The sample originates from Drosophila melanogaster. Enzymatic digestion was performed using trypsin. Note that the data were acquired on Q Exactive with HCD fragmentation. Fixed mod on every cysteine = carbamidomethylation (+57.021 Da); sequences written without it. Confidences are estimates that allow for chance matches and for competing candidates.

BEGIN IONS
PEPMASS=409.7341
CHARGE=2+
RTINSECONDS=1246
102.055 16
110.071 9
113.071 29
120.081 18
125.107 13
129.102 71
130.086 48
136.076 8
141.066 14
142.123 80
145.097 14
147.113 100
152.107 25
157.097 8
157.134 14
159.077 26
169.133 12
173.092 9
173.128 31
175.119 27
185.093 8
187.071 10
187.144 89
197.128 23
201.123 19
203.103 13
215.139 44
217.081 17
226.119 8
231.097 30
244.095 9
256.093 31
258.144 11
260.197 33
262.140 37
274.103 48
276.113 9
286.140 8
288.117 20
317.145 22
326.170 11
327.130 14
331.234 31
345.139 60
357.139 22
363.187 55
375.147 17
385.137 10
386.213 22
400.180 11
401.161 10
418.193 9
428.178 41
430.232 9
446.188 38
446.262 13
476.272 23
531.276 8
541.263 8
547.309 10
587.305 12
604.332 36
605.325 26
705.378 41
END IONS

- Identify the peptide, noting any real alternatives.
  ITGTDAIK
Match confidence: 99%

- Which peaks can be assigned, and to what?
    129.10 y1-H2O
  130.09 y1-NH3
  147.11 y1
  187.14 a2
  197.13 b2-H2O
  215.14 b2
  256.09 internal GTD-H2O
  260.20 y2
  274.10 internal GTD
  288.12 internal TDA
  331.23 y3
  345.14 internal GTDA
  446.26 y4
  541.26 b6-H2O
  547.31 y5
  587.31 y6-NH3
  604.33 y6
  705.38 y7

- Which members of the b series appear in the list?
  b2.

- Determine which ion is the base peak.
  The ion at m/z 147.113 is y1, corresponding to the last residue (K), charge 1+.

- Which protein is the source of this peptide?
  T-complex protein 1 subunit epsilon (CCT5, Q7KKI0), residues 29 to 36.